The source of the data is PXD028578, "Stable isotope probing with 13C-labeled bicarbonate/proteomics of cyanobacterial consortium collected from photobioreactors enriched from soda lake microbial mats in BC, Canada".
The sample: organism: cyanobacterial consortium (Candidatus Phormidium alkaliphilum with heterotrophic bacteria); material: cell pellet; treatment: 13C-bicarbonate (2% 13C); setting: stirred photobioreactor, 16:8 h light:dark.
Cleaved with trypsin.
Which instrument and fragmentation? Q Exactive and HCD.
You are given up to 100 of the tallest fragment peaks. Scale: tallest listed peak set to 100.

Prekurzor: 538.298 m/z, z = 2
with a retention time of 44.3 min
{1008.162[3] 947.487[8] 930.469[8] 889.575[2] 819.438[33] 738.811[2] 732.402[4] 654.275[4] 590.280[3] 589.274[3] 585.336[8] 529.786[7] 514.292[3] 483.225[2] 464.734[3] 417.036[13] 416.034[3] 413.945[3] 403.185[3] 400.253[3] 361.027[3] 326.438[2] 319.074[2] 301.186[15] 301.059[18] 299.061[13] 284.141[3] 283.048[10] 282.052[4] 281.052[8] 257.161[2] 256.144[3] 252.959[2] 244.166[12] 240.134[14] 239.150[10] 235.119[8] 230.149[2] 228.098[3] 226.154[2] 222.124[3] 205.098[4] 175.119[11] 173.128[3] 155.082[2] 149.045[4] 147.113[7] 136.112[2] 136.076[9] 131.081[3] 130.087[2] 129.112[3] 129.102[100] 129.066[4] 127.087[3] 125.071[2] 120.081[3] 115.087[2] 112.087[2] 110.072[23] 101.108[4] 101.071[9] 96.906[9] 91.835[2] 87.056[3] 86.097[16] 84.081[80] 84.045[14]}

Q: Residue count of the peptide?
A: 10 residues in total.

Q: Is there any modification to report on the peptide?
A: No modification to report.

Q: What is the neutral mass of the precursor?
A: Applying (m/z − 1.00728) × 2 yields 1074.581 Da.

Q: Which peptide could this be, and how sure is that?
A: KQSFANVGPK
Conf.: secure
Could also be: none

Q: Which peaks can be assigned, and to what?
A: 84.045 immonium Q-NH3, 84.081 immonium K-NH3, 87.056 immonium N, 101.071 immonium Q, 101.108 a_1, 120.081 immonium F, 129.102 y_1-H2O, 130.087 y_1-NH3, 147.113 y_1, 226.154 y_2-H2O, 239.150 b_2-H2O, 240.134 b_2-NH3, 244.166 y_2, 257.161 b_2, 301.186 y_3, 400.253 y_4, 514.292 y_5, 529.786 precursor-NH3 2+, 585.336 y_6, 732.402 y_7, 819.438 y_8, 930.469 y_9-NH3, 947.487 y_9